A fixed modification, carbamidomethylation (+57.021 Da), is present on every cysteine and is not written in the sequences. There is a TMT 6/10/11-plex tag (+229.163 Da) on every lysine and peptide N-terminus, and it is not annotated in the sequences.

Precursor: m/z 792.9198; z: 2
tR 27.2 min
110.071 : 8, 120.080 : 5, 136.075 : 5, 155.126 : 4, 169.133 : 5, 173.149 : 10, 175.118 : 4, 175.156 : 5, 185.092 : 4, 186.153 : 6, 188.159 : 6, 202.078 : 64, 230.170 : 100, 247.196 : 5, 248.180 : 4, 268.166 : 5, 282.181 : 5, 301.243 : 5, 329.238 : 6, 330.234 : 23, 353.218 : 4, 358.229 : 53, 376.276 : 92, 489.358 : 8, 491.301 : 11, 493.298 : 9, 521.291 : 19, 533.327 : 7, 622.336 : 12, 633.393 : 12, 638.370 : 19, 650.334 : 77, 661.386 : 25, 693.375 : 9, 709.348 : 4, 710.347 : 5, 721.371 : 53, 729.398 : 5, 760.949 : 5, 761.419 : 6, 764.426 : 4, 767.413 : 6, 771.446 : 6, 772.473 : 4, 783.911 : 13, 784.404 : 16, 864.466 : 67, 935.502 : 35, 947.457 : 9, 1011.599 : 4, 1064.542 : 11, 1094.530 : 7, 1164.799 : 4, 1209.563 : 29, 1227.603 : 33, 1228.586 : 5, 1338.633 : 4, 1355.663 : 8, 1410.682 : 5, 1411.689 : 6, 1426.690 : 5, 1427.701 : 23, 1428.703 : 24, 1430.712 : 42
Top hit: QYEAPEFDK (0.99)
Mods: only the fixed ones
Error: +0.8 ppm
Intensity explained: 66%
Bond coverage: 8 of 8
Observed mass: 1583.825 Da
Residues whose order the peaks leave open: none
Ions assigned: immonium F 120.080 | immonium Y 136.075 | tag ion 230.170 | a(1) 330.234 | b(1) 358.229 | y(1) 376.276 | y(2) 491.301 | a(2) 493.298 | b(2) 521.291 | a(3) 622.336 | y(3) 638.370 | b(3) 650.334 | a(4) 693.375 | b(4) 721.371 | y(4) 767.413 | precursor-18^2 783.911 | precursor-17^2 784.404 | y(5) 864.466 | y(6) 935.502 | b(6) 947.457 | y(7) 1064.542 | b(7) 1094.530 | b(8) 1209.563 | y(8) 1227.603

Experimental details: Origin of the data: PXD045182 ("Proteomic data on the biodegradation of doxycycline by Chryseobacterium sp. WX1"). Sample from Chryseobacterium sp. P567. Conditions of this sample: strain: WX1; material: cells; time: 24 h; medium: doxycycline degradation medium. Proteins were subjected to digestion with trypsin. Note that the data were acquired on Orbitrap Exploris 480 with HCD fragmentation.